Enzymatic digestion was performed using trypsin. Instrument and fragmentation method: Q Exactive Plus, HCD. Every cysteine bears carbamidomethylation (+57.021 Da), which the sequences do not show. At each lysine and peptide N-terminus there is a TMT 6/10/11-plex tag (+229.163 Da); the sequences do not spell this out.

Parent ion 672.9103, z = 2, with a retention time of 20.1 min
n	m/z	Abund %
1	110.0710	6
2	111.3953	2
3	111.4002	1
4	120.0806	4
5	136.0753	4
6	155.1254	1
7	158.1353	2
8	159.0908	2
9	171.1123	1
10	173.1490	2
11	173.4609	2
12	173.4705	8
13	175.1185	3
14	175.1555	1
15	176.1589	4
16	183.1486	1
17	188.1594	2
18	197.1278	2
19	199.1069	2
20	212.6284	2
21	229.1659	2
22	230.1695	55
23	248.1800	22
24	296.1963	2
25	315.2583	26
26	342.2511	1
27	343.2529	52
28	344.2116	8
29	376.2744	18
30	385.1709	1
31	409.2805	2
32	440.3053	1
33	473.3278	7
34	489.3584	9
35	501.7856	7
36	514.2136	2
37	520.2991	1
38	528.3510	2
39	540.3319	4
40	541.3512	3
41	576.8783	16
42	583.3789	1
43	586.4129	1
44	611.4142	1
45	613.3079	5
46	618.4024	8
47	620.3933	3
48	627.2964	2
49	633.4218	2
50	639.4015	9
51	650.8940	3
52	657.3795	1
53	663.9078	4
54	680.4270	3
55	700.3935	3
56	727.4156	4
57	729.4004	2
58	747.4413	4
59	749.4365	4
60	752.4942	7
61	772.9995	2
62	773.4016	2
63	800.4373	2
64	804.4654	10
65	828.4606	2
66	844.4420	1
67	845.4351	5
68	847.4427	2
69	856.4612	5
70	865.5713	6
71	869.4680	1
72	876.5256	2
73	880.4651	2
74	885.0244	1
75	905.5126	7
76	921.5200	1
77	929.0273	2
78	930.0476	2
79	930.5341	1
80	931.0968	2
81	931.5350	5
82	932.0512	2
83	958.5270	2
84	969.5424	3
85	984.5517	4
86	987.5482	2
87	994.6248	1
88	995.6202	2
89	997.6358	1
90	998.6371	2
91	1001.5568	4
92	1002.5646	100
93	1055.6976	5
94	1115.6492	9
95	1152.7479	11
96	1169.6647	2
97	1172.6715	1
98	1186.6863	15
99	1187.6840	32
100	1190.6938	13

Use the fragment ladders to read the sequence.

A neutral mass of 1343.806 Da follows from the precursor at m/z 672.9103 with charge 2+.

Reading from the C-terminal end, the y series starts at water plus a proton (19.018):
y1 376.2744: +357.2566 = K(+229.16)
y2 489.3584: +113.0840 = L/I
y3 618.4024: +129.0440 = E
y4 747.4413: +129.0389 = E
y5 804.4654: +57.0241 = G
y6 905.5126: +101.0472 = T
y7 1002.5646: +97.0520 = P
Interval from the last y ion to the full peptide (MH+): 342.25 = L/I with the terminal +229.16

b ions: N-terminus first, starting mass one proton (1.007):
b1 343.2529: +342.2456 = L/I with the terminal +229.16
b2 440.3053: +97.0524 = P
b3 541.3512: +101.0459 = T
b ion 727.4156: +186.0644 = a gap (could be W, or A + D, or E + G, in either order)
b ion 856.4612: +129.0456 = E
b ion 969.5424: +113.0812 = L/I
Delta (MH+ - H2O - last b): 357.26 = K(+229.16)

The matched peptide reads LPTGEELK and has a calculated mass of 1343.807 Da. The mass differences alone cannot distinguish L from I.

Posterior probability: 0.99
Annotation:
mz,ion
171.1123,int. PT-CO
199.1069,int. PT
230.1695,cleaved tag
315.2583,a_1
343.2529,b_1
376.2744,y_1
385.1709,int. PTGE
440.3053,b_2
489.3584,y_2
501.7856,y_7++
514.2136,int. PTGEE
541.3512,b_3
618.4024,y_3
627.2964,int. PTGEEL
663.9078,precursor-H2O++
727.4156,b_5
747.4413,y_4
804.4654,y_5
828.4606,a_6
856.4612,b_6
905.5126,y_6
969.5424,b_7
984.5517,y_7-H2O
1002.5646,y_7